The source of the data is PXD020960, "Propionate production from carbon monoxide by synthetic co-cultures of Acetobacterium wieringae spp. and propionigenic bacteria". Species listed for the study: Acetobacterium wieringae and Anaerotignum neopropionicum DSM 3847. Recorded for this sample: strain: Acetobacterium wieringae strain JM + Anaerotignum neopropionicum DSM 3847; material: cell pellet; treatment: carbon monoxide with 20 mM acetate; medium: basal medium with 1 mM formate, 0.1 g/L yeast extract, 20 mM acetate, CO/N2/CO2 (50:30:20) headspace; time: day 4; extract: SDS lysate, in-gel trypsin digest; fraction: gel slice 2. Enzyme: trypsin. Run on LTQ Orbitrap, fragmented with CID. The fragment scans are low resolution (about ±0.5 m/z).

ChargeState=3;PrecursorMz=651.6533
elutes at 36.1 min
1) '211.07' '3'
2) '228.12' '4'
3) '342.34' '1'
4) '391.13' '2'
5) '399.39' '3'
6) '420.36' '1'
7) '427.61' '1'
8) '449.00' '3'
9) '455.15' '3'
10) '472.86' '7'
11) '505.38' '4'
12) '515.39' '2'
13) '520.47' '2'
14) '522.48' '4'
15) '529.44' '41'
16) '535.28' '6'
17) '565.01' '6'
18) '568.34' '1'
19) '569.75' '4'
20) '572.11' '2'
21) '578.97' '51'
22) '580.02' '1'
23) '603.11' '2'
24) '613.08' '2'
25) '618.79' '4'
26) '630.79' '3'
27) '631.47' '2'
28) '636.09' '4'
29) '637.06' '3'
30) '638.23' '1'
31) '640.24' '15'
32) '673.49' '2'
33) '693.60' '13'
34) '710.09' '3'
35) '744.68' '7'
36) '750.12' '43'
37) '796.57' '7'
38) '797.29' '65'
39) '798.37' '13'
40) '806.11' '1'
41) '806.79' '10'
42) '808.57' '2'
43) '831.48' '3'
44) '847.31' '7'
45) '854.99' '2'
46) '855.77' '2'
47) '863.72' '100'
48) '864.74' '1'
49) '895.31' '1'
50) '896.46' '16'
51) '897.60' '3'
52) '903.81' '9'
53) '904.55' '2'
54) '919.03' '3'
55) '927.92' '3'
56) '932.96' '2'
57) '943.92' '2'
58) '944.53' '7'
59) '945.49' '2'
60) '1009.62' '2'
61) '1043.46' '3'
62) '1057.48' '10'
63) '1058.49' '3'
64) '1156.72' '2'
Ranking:
* LFERDPGELVFDDC(+57.02)LK (0.99)
Modified residues: carbamidomethylation on C14
Elemental formula: C87H133N21O28S
Calculated monoisotopic mass: 1951.9350 Da
Error: +1.6 ppm
Share of listed intensity explained: 45%
Bond coverage: 5 of 15
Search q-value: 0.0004
Source protein: Alcohol dehydrogenase 2 (adhB, A0A136WHM9)
Protein positions: 367-382
Neutral mass: 1951.938 Da
Residues the ladder does not order: L1-E8, F11-D12, D13-L15
Labelled peaks:
* 535.28 = y4
* 797.29 = y6
* 896.46 = y7
* 505.38 = y8(2+)
* 944.53 = b8
* 472.86 = b8(2+)
* 1057.48 = b9
* 529.44 = b9(2+)
* 1156.72 = b10
* 578.97 = b10(2+)
* 710.09 = b12(2+)
* 903.81 = b15(2+)
* 798.37 = y6 13C
* 897.60 = y7 13C
* 945.49 = b8 13C
* 1058.49 = b9 13C